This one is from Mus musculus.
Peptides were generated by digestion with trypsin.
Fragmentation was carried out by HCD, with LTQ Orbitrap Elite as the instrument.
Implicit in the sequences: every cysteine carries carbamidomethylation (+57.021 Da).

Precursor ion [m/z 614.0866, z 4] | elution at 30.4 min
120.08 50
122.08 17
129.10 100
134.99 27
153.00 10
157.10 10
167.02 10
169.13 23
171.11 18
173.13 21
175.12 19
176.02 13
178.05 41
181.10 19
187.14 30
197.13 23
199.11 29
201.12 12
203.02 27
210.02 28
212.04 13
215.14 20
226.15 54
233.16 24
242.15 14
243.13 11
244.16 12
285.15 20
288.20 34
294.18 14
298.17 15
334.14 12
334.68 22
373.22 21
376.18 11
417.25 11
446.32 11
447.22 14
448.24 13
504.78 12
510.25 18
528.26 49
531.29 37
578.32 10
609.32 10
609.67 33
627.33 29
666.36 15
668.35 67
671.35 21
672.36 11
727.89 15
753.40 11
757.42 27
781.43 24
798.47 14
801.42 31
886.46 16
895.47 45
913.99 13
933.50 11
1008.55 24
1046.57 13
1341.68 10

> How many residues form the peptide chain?
21 residues in total.

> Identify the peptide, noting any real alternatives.
VPTITDPKFIDAFLNIHNELR
Reliability: firm, 99%

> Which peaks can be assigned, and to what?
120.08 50 imm(F)
122.08 17 unassigned
129.10 100 unassigned
134.99 27 unassigned
153.00 10 unassigned
157.10 10 unassigned
167.02 10 unassigned
169.13 23 a2
171.11 18 int. PT-CO
173.13 21 unassigned
175.12 19 y1
176.02 13 unassigned
178.05 41 unassigned
181.10 19 int. PT-H2O
187.14 30 int. TI-CO
197.13 23 b2
199.11 29 int. PT
201.12 12 unassigned
203.02 27 unassigned
210.02 28 unassigned
212.04 13 unassigned
215.14 20 int. TI
226.15 54 int. PK
233.16 24 unassigned
242.15 14 unassigned
243.13 11 int. EL
244.16 12 unassigned
285.15 20 unassigned
288.20 34 y2
294.18 14 unassigned
298.17 15 b3
334.14 12 int. DAF
334.68 22 y5^2
373.22 21 int. PKF
376.18 11 int. FID
417.25 11 y3
446.32 11 unassigned
447.22 14 int. FIDA
448.24 13 y7^2
504.78 12 y8^2
510.25 18 unassigned
528.26 49 int. PTITD
531.29 37 y4
578.32 10 y9^2
609.32 10 b6-H2O
609.67 33 y15^3
627.33 29 b6
666.36 15 unassigned
668.35 67 y5
671.35 21 y11^2
672.36 11 unassigned
727.89 15 y12^2
753.40 11 unassigned
757.42 27 unassigned
781.43 24 y6
798.47 14 unassigned
801.42 31 y13^2
886.46 16 unassigned
895.47 45 y7
913.99 13 y15^2
933.50 11 unassigned
1008.55 24 y8
1046.57 13 unassigned
1341.68 10 y11

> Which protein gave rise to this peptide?
GLIPR1-like protein 1 (Glipr1l1, Q9DAG6), residues 33 to 53.

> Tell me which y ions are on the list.
y1, y2, y3, y4, y5, y6, y7, y8, y9, y11, y12, y13 and y15.

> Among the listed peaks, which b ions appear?
b2, b3 and b6.

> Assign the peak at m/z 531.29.
The signal at m/z 531.29 corresponds to y4, namely the last 4 residues (NELR), charge 1+.